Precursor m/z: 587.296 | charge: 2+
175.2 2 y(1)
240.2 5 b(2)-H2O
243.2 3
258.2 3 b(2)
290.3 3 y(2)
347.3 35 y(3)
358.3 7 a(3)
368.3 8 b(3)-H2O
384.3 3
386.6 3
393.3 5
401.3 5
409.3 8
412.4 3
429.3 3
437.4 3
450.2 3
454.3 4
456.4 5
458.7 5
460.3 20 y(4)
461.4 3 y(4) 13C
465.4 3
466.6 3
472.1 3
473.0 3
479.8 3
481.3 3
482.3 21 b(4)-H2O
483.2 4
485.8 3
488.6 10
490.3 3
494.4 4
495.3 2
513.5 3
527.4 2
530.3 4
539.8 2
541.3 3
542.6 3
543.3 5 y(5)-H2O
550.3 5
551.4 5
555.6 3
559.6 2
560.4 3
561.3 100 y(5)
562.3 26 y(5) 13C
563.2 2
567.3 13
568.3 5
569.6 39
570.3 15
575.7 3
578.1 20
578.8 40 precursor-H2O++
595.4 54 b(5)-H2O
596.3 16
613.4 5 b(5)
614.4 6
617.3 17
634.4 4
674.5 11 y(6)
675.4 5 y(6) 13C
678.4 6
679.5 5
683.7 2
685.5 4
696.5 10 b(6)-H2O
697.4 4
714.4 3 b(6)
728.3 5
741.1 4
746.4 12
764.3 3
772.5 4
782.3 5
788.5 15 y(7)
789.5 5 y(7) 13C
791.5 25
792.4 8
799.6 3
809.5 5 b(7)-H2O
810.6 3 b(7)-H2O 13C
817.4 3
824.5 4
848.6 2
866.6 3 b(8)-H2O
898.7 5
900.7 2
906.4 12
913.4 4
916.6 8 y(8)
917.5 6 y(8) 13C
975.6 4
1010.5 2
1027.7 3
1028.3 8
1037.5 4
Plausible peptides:
1) EQQNITLGDR [very strong, 99%]
Elemental formula: C47H80N16O19
Theoretical neutral mass: 1172.5786 Da
Intensity explained: 50%
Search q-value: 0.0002
Neutral mass: 1172.577 Da
Order taken from the database: E1-Q2

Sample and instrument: Species listed for the study: Bathymodiolus thermophilus and Bathymodiolus azoricus. Sample details: material: gill tissue. Digestion enzyme: trypsin. Fragment masses are of low resolution, good to about 0.5 m/z.